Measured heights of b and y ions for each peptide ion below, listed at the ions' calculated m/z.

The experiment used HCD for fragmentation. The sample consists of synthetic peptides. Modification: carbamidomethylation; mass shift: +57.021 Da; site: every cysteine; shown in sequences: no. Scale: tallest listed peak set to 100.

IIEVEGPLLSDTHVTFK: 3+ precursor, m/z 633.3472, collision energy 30
147.1128 25 y1
227.1754 92 b2
294.1812 18 y2
356.2180 44 b3
395.2289 32 y3
455.2864 8 b4
467.7351 7 y8++
494.2973 13 y4
524.2771 13 y9++
629.3455 57 y11++
631.3562 12 y5
641.3505 6 b6
657.8563 76 y12++
722.3776 45 y13++
732.4039 11 y6
738.4033 6 b7
771.9117 36 y14++
836.4330 47 y15++
847.4308 21 y7
892.9751 8 y16++
934.4629 100 y8
1047.5470 40 y9
1257.6837 20 y11
1314.7052 26 y12
1443.7478 8 y13

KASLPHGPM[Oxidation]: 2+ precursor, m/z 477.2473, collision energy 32
166.0532 100 y1
200.1394 9 b2
263.1060 29 y2
287.1714 2 b3
317.6872 2 b6++
320.1275 38 y3
400.2554 11 b4
457.1864 9 y4
554.2391 55 y5
634.3671 13 b6
667.3232 5 y6
691.3886 11 b7
754.3552 30 y7
825.3923 32 y8

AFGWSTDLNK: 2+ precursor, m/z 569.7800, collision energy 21
147.1128 3 y1
219.1128 47 b2
261.1557 4 y2
276.1343 15 b3
374.2398 3 y3
432.2165 3 y7++
460.7273 8 y8++
489.2667 4 y4
534.2615 19 y9++
549.2456 3 b5
590.3144 11 y5
650.2933 1 b6
677.3464 61 y6
765.3203 2 b7
863.4258 15 y7
878.4043 2 b8
920.4472 100 y8
1067.5156 1 y9

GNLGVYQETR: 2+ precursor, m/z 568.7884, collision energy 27
172.0717 49 b2
175.1190 4 y1
276.1666 9 y2
285.1557 13 b3
342.1772 11 b4
348.6692 2 y5++
398.2034 2 y6++
405.2092 9 y3
426.7141 1 y7++
441.2456 9 b5
483.2562 16 y8++
533.2678 20 y4
540.2776 1 y9++
604.3090 1 b6
696.3311 100 y5
732.3675 1 b7
795.3995 24 y6
852.4210 88 y7
962.4578 1 b9
965.5051 10 y8

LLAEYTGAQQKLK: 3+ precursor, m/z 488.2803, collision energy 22
147.1128 1 y1
227.1754 12 b2
260.1969 1 y2
298.2125 1 b3
322.7081 1 y5++
358.2267 1 y6++
386.7374 1 y7++
388.2918 1 y3
427.2551 1 b4
437.2613 1 y8++
516.3504 1 y4
518.7929 6 y9++
583.3142 6 y10++
590.3184 1 b5
618.8328 100 y11++
644.4090 1 y5
675.3748 19 y12++
715.4461 1 y6
772.4676 2 y7
873.5153 2 y8
1036.5786 1 y9
1165.6212 1 y10

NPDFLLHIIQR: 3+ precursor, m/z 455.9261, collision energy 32
175.1190 19 y1
212.1030 6 b2
265.1765 3 y4++
303.1775 17 y2
333.7059 62 y5++
390.2480 66 y6++
416.2616 75 y3
446.7900 23 y7++
520.3242 23 y8++
529.3456 100 y4
577.8376 28 y9++
626.3641 9 y10++
666.4045 51 y5
779.4886 23 y6
892.5727 8 y7
1039.6411 2 y8
1154.6681 1 y9